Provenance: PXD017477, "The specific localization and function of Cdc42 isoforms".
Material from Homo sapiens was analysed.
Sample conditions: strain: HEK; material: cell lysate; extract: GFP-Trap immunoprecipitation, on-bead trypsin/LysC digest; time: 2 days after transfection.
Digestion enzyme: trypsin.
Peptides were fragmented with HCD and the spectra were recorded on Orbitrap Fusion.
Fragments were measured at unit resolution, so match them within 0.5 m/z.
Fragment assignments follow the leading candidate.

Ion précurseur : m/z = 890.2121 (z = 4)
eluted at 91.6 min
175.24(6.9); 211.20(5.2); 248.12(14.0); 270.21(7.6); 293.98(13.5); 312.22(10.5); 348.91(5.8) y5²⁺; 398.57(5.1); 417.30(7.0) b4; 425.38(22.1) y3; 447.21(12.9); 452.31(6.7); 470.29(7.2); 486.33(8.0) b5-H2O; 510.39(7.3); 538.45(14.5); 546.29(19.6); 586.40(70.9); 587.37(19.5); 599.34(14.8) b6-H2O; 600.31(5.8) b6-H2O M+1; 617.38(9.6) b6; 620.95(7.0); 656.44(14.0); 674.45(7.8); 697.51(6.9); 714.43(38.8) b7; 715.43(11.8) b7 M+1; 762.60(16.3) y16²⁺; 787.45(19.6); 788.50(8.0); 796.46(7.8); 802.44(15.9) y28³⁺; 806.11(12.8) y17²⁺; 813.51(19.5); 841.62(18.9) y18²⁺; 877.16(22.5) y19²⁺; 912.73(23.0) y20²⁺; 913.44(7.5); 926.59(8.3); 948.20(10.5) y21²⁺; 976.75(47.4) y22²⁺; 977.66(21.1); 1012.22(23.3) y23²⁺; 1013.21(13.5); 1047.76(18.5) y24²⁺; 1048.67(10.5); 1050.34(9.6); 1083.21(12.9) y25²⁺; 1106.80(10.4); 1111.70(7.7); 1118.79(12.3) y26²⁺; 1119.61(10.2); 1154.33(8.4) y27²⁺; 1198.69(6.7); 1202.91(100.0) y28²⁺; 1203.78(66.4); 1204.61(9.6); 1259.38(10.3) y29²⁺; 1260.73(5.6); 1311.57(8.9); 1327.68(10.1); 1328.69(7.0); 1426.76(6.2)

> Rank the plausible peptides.
SSLESIPLTLLPAAAAAGAAAASGGEEGVGGAGGRDHLR
Probability correct: 99%
Competing matches: -

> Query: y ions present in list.
y3, y5, y16, y17, y18, y19, y20, y21, y22, y23, y24, y25, y26, y27, y28 and y29.

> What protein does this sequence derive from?
Exocyst complex component 8 (EXOC8, Q8IYI6), residues 96 to 134.